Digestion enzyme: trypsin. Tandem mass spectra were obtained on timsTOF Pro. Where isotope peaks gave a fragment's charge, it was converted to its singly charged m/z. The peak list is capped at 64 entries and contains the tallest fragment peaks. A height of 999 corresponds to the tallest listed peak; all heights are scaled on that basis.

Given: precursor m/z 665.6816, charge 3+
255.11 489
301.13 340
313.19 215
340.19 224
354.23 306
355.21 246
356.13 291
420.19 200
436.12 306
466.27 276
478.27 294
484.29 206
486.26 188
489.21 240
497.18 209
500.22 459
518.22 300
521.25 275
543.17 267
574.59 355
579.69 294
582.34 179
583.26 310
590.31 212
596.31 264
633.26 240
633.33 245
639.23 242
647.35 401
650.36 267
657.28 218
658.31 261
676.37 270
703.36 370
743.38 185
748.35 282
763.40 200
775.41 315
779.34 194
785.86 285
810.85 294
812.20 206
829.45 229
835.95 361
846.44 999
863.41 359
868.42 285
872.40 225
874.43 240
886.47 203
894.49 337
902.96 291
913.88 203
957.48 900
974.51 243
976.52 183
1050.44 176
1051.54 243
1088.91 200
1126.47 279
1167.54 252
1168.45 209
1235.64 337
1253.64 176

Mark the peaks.
313.19 internal LQA, 466.27 y4-H2O, 484.29 y4, 486.26 b4, 633.33 b5, 647.35 y5, 743.38 b6-H2O, 775.41 y6, 846.44 y7, 868.42 b14 2+, 957.48 y8-NH3, 974.51 y8

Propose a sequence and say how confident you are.
IKDEFQFLQAQYHSLK (prob. 0.99)

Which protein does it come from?
Transducin-like enhancer protein 3 (Tle3, Q08122), residues 29 to 44.

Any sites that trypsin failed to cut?
1 skipped, after K2.

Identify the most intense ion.
m/z 846.44, ion y7, the last 7 residues (AQYHSLK), charge 1+.

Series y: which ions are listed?
y4, y5, y6, y7 and y8.